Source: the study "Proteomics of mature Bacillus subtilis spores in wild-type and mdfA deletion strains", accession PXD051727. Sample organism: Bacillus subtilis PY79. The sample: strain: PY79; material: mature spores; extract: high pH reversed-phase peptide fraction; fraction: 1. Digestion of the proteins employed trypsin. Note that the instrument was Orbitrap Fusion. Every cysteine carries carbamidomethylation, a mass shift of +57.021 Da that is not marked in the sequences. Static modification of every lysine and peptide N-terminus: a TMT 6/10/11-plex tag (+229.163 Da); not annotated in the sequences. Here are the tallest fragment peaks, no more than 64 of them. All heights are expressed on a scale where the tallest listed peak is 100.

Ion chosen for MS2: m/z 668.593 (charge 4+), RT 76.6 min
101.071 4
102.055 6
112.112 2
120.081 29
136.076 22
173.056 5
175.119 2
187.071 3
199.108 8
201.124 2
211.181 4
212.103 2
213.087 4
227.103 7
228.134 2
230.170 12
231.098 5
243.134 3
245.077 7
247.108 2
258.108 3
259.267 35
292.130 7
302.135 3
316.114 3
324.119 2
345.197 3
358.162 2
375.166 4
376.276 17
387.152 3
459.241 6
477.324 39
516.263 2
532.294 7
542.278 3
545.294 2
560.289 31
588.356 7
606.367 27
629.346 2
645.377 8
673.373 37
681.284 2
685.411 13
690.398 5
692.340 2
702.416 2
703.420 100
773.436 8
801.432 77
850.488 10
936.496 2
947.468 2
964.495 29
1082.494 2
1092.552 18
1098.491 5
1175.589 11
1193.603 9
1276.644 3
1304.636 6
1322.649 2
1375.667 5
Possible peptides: {"DNTLQYQTEAADELFPETK": "99%"}
Calculated mass: 2670.3430 Da; Intensity explained: 87%; Protein match: Uncharacterized membrane protein YndM (yndM, O31816); Neutral mass: 2670.343 Da; Stretches of unproven order: A10-L14
Fragment ions:
101.071 → Imm-Q
102.055 → Imm-E
120.081 → Imm-F
136.076 → Imm-Y
187.071 → internal-AD
199.108 → internal-PE-CO
213.087 → internal-TE-H2O
227.103 → internal-PE
230.170 → whole tag
231.098 → internal-TE
243.134 → internal-EL
245.077 → internal-DE
258.108 → internal-AAD
292.130 → internal-QY
302.135 → internal-TEA
316.114 → internal-ADE
345.197 → b1
358.162 → internal-DEL
376.276 → y1
387.152 → internal-EAAD
459.241 → b2
477.324 → y2
532.294 → a3
542.278 → b3-H2O
560.289 → b3
588.356 → y3-H2O
606.367 → y3
645.377 → a4
673.373 → b4
685.411 → y4-H2O
703.420 → y4
773.436 → a5
801.432 → b5
850.488 → y5
936.496 → a6
947.468 → b6-NH3
964.495 → b6
1092.552 → b7
1175.589 → b8-H2O
1193.603 → b8
1304.636 → b9-H2O
1322.649 → b9
1375.667 → b10-H2O